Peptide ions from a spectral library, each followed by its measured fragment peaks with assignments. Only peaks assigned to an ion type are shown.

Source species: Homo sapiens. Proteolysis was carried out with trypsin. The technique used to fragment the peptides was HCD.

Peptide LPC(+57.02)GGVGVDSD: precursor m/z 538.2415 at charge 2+
116.035	149 <y1-H2O>;
133.043	130 <C(cam) immonium>;
134.045	772 <y1>;
183.150	194 <a2>;
203.066	794 <y2-H2O>;
211.144	175 <b2>;
221.077	999 <y2>;
272.124	99 <internal GVD>;
275.081	167 <internal C(+57.02)GG>;
315.113	187 <internal PC(+57.02)G>;
318.094	593 <y3-H2O>;
371.175	147 <b3>;
372.133	252 <internal PC(+57.02)GG>;
428.197	126 <b4>;
471.202	495 <internal PC(+57.02)GGV>;
485.218	182 <b5>;
528.224	296 <internal PC(+57.02)GGVG>;
556.291	445 <a6>;
584.286	263 <b6>;
613.313	333 <a7>;
623.296	120 <b7-H2O>;
641.307	582 <b7>;
712.383	202 <a8>;
740.377	173 <b8>;
855.409	258 <b9>
Chance of being right: 0.99

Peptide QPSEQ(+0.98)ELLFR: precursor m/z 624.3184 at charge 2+
102.056	41 <E immonium>;
120.081	67 <F immonium>;
175.119	284 <y1>;
189.087	77 <internal SE-CO>;
199.071	56 <internal SE-H2O>;
208.108	347 <b2-H2O>;
209.092	155 <b2-NH3>;
217.082	195 <internal SE>;
241.082	33 <internal EQ(+0.98)-H2O>;
259.093	56 <internal EQ(+0.98)>;
296.124	68 <b3-NH3>;
305.161	81 <y2-NH3>;
322.188	200 <y2>;
328.114	60 <internal SEQ(+0.98)-H2O>;
346.125	56 <internal SEQ(+0.98)>;
372.176	27 <internal Q(+0.98)EL>;
418.246	26 <y3-NH3>;
425.167	40 <b4-NH3>;
435.272	188 <y3>;
475.168	40 <internal SEQ(+0.98)E>;
548.357	246 <y4>;
554.211	45 <b5-NH3>;
615.313	999 <prec-H2O²⁺>;
659.387	44 <y5-H2O>;
677.399	280 <y5>;
682.271	41 <b6-H2O>;
683.254	32 <b6-NH3>;
788.432	69 <y6-H2O>;
795.352	72 <b7-H2O>;
806.441	332 <y6>;
908.434	63 <b8-H2O>;
917.476	53 <y7-H2O>;
935.484	88 <y7>;
1004.506	53 <y8-H2O>;
1022.516	540 <y8>;
1055.507	31 <b9-H2O>;
1119.568	28 <y9>
Chance of being right: 0.99

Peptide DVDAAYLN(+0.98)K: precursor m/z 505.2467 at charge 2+
129.102	106 <y1-H2O>;
130.087	34 <y1-NH3>;
136.076	154 <Y immonium>;
147.113	76 <y1>;
159.077	38 <internal DA-CO>;
187.072	93 <internal DA>;
187.108	999 <a2>;
207.113	37 <internal AY-CO>;
215.103	127 <b2>;
235.108	52 <internal AY>;
258.109	215 <internal DAA>;
262.140	130 <y2>;
306.145	38 <internal AAY>;
330.130	46 <b3>;
375.224	99 <y3>;
392.183	39 <internal YLN(+0.98)>;
421.174	79 <internal DAAY>;
538.288	61 <y4>;
609.326	55 <y5>;
680.364	93 <y6>;
795.390	199 <y7>
Chance of being right: 0.99